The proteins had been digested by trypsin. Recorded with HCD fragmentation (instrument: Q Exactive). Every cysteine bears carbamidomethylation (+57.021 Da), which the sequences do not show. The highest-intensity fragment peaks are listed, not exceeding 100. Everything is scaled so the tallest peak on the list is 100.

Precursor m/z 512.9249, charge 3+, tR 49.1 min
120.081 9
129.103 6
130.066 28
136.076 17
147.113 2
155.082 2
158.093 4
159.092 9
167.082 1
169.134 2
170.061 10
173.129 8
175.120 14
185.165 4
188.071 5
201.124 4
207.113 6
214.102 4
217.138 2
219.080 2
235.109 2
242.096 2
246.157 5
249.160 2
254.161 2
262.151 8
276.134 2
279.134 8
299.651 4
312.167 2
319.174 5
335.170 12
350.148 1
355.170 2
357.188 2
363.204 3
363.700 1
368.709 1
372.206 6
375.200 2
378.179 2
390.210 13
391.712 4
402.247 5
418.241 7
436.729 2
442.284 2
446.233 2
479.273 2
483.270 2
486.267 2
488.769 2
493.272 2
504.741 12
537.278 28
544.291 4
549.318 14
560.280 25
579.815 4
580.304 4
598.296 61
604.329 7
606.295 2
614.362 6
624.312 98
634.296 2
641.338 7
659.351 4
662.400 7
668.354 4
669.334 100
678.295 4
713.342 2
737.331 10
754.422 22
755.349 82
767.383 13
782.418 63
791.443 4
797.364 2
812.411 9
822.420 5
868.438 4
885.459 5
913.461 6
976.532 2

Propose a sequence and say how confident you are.
RPGTADAIMSFQSR (confident)

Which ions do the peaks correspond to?
imm. F 120.081; int. PG 155.082; y1-17 158.093; y1 175.120; int. SF-28 207.113; int. MS 219.080; int. SF 235.109; b2 254.161; y2 262.151; int. FQ 276.134; b6^2 299.651; b7^2 335.170; y6^2 378.179; y3 390.210; b8^2 391.712; b5 483.270; y4 537.278; b6 598.296; y5-18 606.295; y5 624.312; a7 641.338; b7 669.334; a8 754.422; y6 755.349; b8 782.418; y7 868.438; a9 885.459; b9 913.461

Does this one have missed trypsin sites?
Missed sites: 0.

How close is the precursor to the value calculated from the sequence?
Calculated m/z 512.9244 implies an error of +0.9 ppm.

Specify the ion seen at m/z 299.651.
It is b6^2 at m/z 299.651: the first 6 residues (RPGTAD), charge 2+.